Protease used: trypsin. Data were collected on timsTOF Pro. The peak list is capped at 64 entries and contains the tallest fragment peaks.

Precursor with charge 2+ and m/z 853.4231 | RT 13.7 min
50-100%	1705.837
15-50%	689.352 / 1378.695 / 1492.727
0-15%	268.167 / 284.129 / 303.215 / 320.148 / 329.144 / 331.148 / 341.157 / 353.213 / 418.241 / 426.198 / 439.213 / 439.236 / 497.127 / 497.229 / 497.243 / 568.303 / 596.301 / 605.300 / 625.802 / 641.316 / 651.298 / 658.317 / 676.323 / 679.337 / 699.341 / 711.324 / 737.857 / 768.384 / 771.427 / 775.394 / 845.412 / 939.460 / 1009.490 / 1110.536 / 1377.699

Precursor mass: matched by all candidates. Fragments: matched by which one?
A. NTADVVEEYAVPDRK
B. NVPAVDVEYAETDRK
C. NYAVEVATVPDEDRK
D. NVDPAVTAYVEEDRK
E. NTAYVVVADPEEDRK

Answer: D
Totals of matched b and y ions: 2 for A, 5 for B, 3 for C, 15 for D and 3 for E.

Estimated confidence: 0.99
Ion assignments: int. PAV (268.167), y2 (303.215), b3 (329.144), y3 (418.241), b4 (426.198), b5 (497.229), a6 (568.303), b6 (596.301), y10 2+ (605.300), y5-H2O (658.317), y5 (676.323), b7-H2O (679.337), y12 2+ (689.352), y13-H2O 2+ (737.857), b8 (768.384), y6 (775.394), y8 (1009.490), y9 (1110.536), y12 (1377.699), y13 (1492.727), p (1705.837)